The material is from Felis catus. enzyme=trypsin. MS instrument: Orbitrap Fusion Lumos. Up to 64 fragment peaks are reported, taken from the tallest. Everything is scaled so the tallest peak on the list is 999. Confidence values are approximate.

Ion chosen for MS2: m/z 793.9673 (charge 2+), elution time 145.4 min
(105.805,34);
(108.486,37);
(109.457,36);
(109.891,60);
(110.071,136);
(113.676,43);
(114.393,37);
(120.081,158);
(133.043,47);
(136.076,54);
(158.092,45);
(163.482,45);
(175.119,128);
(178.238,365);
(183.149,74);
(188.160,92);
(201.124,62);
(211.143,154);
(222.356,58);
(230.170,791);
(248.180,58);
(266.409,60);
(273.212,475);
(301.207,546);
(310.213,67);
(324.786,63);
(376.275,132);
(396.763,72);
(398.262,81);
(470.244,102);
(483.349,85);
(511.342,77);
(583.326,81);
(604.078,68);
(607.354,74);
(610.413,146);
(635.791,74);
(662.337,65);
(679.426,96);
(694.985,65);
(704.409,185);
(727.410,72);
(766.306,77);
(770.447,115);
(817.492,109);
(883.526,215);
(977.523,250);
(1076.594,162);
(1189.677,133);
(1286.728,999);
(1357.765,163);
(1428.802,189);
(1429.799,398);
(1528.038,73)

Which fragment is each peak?
- immonium F, 120.08
- immonium C(cam), 133.04
- y1-NH3, 158.09
- y1, 175.12
- internal PL-CO, 183.15
- internal PL, 211.14
- cleaved tag, 230.17
- a1, 273.21
- b1, 301.21
- internal PLV, 310.21
- b2, 398.26
- internal PLVC(cam), 470.24
- a3, 483.35
- b3, 511.34
- internal PLVC(cam)L, 583.33
- y5, 607.35
- b4, 610.41
- y6, 704.41
- b5, 770.45
- y7, 817.49
- b6, 883.53
- y8, 977.52
- y9, 1076.59
- y10, 1189.68
- y11, 1286.73

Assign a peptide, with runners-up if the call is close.
(tmt)-APLVC(cam)LPVFVSR (confident)

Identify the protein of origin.
Chromosome 11 open reading frame 54 (CD1H11orf54, A0ABI7XIT2), residues 228 to 239.

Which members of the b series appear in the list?
b1, b2, b3, b4, b5 and b6.

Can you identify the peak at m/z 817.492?
That peak, m/z 817.492, is y7: the last 7 residues (LPVFVSR), charge 1+.

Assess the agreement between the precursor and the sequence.
Computed m/z 793.9681, giving -1.0 ppm error.